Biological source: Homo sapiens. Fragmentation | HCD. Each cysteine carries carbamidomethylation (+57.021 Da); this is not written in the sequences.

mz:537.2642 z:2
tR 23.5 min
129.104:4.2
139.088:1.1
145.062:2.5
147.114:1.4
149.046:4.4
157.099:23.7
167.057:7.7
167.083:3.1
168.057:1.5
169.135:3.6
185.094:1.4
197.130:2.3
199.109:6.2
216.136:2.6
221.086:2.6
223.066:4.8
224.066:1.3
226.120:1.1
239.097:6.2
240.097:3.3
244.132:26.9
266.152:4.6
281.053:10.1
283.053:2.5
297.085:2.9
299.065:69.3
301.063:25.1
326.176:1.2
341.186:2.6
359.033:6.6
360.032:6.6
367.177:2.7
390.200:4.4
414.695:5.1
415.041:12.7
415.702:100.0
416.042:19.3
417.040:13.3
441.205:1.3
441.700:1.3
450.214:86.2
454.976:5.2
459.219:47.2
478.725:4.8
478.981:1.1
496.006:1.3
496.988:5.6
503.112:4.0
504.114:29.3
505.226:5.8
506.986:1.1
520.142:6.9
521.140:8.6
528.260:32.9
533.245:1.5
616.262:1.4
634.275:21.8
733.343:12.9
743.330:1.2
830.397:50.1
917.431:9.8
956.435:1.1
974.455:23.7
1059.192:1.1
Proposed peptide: VGSPVEDNEK (near certain)
Mods: none
Precursor error: +9.5 ppm
Share of listed intensity explained: 63%
Backbone bonds with an ion: 8 of 9
Protein: 26S proteasome non-ATPase regulatory subunit 4 (PSMD4, P55036)
Measured neutral mass: 1072.514 Da
Stretches of unproven order: N8-E9
Interpreted peaks: a(2)+ 129.10, b(2)-H2O+ 139.09, internal-GS 145.06, y(1)+ 147.11, b(2)+ 157.10, internal-SP-H2O 167.08, internal-PV-CO 169.14, internal-SP 185.09, internal-PV 197.13, a(3)+ 216.14, b(3)-H2O+ 226.12, b(3)+ 244.13, internal-PVE 326.18, b(4)+ 341.19, y(6)++ 367.18, y(3)+ 390.20, y(7)++ 415.70, internal-PVED 441.21, y(8)-H2O++ 450.21, y(8)++ 459.22, y(9)-H2O++ 478.73, y(4)+ 505.23, parent-H2O++ 528.26, y(5)-H2O+ 616.26, y(5)+ 634.28, y(6)+ 733.34, y(7)+ 830.40, y(8)+ 917.43, y(9)-H2O+ 956.44, y(9)+ 974.46